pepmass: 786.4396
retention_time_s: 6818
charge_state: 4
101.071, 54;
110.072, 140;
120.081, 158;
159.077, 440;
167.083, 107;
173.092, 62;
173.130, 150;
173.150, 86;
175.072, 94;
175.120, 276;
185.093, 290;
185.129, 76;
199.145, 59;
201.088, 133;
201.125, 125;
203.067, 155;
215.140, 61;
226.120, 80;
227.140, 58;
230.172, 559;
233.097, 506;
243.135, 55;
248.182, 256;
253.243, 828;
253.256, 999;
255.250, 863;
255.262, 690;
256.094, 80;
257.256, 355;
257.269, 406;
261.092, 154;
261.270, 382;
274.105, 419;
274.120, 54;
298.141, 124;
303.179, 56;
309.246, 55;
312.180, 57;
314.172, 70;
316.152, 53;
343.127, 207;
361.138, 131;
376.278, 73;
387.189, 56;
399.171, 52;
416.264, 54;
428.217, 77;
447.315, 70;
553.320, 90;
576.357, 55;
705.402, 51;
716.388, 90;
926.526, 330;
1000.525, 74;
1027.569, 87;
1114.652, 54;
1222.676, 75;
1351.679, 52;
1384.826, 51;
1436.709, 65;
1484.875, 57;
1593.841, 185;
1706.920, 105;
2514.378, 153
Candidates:
1) SADSLAEIEEQEK(+229.16)VK(+229.16)TPLYHIQR: confident
Mods: a TMT 6/10/11-plex tag on K13 and a TMT 6/10/11-plex tag on K15
Mass error: +6.9 ppm
Share of listed intensity explained: 28%
Bond coverage: 11 of 22
From protein: ZP domain-containing protein (MGAL_10B089244, A0A8B6GJD2)
Residues: 313-335
Measured neutral mass: 3141.729 Da
Order not shown by the fragments: S1-A2, L5-V14, P17-L18
Labelled peaks: {"101.071": "immonium Q", "110.072": "immonium H", "159.077": "b2", "175.120": "y1", "230.172": "intact tag", "256.094": "b3-H2O", "274.105": "b3", "298.141": "int DSL-H2O", "303.179": "y2", "314.172": "int LAE", "316.152": "int DSL", "343.127": "b4-H2O", "361.138": "b4", "387.189": "int ADSL", "416.264": "y3", "553.320": "y4", "716.388": "y5", "926.526": "y7", "1027.569": "y8", "1384.826": "y9"}

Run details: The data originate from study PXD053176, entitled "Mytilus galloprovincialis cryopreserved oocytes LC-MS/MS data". Species: Mytilus galloprovincialis. The sample: material: oocytes; multiplexed conditions: seawater control, DMSO 1.5 M, ethylene glycol 1.5 M, each cryoprotectant with flash freezing or monitored slow freezing; fraction: 8. Protease for the digest: trypsin. The measurements were made on LTQ Orbitrap Elite.